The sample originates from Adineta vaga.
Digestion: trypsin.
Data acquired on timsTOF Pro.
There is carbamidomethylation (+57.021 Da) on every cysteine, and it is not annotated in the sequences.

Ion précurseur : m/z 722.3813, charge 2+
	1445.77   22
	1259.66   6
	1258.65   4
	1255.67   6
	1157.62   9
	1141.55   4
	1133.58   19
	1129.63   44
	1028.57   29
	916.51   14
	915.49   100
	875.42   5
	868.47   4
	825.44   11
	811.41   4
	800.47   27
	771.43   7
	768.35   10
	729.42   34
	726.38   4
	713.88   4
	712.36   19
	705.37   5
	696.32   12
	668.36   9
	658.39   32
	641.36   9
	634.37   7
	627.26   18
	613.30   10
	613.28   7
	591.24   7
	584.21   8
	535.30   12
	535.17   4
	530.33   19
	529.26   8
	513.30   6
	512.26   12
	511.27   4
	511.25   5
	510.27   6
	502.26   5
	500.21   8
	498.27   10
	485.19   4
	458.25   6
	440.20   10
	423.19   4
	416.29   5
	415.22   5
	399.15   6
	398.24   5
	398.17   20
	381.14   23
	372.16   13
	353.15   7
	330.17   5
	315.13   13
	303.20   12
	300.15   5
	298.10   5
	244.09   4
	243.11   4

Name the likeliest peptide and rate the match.
ANETIDAAQNLVGK (99%)

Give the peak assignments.
y9	915.49
y11	1129.63
y7	729.42
y6	658.39
y10	1028.57
y8	800.47
b4-H2O	398.17
y5	530.33
b6-NH3	627.26
b3	315.13
y3	303.20
b8-H2O	768.35
y6-NH3	641.36
b5	529.26
y5-NH3	513.30
y9²⁺	458.25
b4-NH3	399.15
internal TID	330.17
b3-NH3	298.10
b5-H2O	511.25
y4	416.29
internal IDA	300.15
b11	1141.55
y12	1258.65
internal QN	243.11
internal NE	244.09